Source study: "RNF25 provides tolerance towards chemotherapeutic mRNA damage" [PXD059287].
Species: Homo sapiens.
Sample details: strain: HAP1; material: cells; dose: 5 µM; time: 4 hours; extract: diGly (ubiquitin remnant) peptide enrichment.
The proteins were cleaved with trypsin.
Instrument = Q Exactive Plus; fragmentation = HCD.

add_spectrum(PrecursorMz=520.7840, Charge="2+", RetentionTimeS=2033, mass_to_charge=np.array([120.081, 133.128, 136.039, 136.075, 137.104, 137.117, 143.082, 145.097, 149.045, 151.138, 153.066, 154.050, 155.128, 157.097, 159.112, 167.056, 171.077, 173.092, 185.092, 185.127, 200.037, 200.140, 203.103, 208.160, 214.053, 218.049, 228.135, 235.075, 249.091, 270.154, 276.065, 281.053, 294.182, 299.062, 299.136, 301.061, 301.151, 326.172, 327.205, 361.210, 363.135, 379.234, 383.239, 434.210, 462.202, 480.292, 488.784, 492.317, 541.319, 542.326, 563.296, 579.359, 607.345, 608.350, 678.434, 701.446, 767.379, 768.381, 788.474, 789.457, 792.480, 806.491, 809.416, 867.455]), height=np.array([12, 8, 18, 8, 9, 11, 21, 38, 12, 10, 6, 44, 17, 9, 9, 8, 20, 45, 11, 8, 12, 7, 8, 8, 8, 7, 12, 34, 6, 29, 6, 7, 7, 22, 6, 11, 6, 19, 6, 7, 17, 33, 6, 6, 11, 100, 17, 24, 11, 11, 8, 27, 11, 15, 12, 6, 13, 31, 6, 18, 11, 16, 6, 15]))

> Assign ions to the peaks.
480.292 y4, 235.075 b2, 270.154 y2, 579.359 y5, 171.077 b2-CH4SO, 326.172 internal PLD, 789.457 y7-NH3, 155.128 y1, 488.784 prec-CH4SO 2+, 363.135 b3, 806.491 y7, 678.434 y6, 462.202 b4, 137.117 y1-H2O, 299.136 b3-CH4SO, 434.210 a4, 788.474 y7-H2O, 383.239 y3, 327.205 internal QVV

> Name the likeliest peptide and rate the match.
1. SM[Oxidation]QVVPLDK[Label:13C(6)15N(2)], 99%